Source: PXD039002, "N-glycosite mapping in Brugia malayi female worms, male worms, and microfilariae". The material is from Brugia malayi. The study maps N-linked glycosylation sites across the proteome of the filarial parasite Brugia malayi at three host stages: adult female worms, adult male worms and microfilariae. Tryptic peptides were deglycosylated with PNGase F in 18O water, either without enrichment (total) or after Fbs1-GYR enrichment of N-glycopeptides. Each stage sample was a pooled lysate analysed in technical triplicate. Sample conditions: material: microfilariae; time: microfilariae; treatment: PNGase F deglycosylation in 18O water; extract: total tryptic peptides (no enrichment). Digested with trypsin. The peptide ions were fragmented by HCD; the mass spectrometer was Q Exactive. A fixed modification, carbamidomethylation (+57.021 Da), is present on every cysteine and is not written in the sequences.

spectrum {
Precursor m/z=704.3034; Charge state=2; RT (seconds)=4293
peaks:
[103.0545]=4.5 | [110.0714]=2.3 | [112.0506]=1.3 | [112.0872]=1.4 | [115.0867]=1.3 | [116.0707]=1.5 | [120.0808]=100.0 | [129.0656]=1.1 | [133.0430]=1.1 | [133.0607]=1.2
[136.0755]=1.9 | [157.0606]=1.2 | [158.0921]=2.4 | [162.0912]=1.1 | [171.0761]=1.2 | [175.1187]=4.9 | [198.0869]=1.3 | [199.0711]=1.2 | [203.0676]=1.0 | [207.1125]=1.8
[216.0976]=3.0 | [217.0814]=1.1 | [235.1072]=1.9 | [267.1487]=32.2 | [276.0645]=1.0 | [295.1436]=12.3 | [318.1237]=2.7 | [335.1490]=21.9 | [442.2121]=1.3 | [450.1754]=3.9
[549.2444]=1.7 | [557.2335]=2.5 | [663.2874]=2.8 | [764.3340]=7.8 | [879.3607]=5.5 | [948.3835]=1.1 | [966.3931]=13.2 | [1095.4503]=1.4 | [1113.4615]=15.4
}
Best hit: FFFSDTNVDCR, probability 0.99
Mods: only the fixed ones
Calculated monoisotopic mass: 1406.5925 Da
Protein match: BMA-TLN-1, isoform a (bma-tln-1, A0A0J9Y905)
Protein positions: 215-225
Precursor neutral mass: 1406.592 Da
Order not fixed by the main ion series: none
Peak labels: 120.08 -> immonium F; 267.15 -> a2; 335.15 -> y2; 1113.46 -> y9; 966.39 -> y8; 295.14 -> b2; 764.33 -> y6; 879.36 -> y7; 175.12 -> y1; 450.18 -> y3; 216.10 -> internal TN; 663.29 -> y5; 318.12 -> y2-NH3; 557.23 -> y9^2; 158.09 -> y1-NH3; 235.11 -> internal FS; 207.11 -> internal FS-CO; 549.24 -> y4; 112.09 -> immonium R-NH3; 1095.45 -> y9-H2O; 198.09 -> internal TN-H2O; 442.21 -> b3; 199.07 -> internal DT-H2O; 948.38 -> y8-H2O; 217.08 -> internal DT; 133.04 -> immonium C(cam); 276.06 -> internal DC; 203.07 -> internal SD